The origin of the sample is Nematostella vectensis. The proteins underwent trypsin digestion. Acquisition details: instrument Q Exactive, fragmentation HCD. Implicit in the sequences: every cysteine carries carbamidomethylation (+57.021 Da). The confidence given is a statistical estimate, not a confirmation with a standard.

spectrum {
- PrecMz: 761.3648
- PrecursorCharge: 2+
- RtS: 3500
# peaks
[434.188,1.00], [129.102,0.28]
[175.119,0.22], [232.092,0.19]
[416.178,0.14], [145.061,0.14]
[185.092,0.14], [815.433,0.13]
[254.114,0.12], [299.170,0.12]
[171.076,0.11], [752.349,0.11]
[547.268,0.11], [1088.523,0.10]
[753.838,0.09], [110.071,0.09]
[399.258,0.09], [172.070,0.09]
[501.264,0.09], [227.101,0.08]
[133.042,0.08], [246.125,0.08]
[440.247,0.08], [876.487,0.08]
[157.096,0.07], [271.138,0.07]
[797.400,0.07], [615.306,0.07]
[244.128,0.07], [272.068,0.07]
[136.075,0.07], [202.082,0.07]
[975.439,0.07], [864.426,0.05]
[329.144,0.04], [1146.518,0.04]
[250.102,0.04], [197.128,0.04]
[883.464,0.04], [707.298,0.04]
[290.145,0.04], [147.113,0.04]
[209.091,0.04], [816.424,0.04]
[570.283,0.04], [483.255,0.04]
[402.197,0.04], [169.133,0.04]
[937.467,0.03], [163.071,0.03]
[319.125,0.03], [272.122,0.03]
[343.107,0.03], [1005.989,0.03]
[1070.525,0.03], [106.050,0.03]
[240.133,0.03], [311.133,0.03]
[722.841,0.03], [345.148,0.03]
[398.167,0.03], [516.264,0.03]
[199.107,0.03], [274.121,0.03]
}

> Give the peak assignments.
434.188  y5
232.092  y3-H2O
416.178  y5-H2O
145.061  y2-H2O
185.092  int. PS
254.114  int. PSS-H2O
752.349  parent-H2O^2
547.268  y6
1088.523  b10
501.264  b5
133.042  immonium C(cam)
246.125  int. CL-CO
157.096  int. PS-CO
797.400  b8-H2O
615.306  b6
244.128  int. DK
975.439  b9
329.144  int. PSSG
250.102  y3
707.298  y7
483.255  b5-H2O
402.197  b4
163.071  y2
319.125  y4-H2O
272.122  int. PSS
1070.525  b10-H2O
106.050  y1
274.121  int. CL

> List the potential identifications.
ASDKVNTVCLPSSGS [high, 99%]

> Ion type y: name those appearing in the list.
y1, y2, y3, y5, y6 and y7.

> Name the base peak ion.
Ion y5 is the peak at m/z 434.188: the last 5 residues (PSSGS), charge 1+.

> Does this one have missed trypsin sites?
Total missed: 1 (after K4).